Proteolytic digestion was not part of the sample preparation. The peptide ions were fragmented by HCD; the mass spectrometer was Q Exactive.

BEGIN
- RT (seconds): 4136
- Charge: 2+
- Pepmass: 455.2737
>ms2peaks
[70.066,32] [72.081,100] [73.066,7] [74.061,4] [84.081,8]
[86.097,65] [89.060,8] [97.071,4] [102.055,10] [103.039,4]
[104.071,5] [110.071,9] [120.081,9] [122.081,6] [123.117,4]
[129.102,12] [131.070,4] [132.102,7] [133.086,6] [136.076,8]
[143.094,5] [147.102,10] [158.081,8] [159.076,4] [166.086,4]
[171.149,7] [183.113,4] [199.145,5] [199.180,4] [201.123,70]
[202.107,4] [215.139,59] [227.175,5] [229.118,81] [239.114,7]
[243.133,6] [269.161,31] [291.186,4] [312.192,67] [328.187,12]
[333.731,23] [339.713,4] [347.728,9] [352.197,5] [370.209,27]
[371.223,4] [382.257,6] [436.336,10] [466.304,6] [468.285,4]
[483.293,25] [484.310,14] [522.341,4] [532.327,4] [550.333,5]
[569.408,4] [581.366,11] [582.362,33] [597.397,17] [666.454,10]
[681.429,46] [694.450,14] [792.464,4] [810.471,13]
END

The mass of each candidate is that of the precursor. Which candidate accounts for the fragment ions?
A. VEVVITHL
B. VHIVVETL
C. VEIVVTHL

Choice A, VEVVITHL. Ion types: b and y; matched: 9 for A, 2 for B and 6 for C.

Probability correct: 0.99
Annotation:
imm(V)	72.081
imm(T)	74.061
imm(L/I)	86.097
imm(E)	102.055
imm(H)	110.071
y1	132.102
VV-28 internal	171.149
VV internal	199.145
a2	201.123
IT internal	215.139
b2	229.118
TH internal	239.114
y2	269.161
b3	328.187
y3-18	352.197
y3	370.209
y4	483.293
y5	582.362
y6	681.429
y7-18	792.464
y7	810.471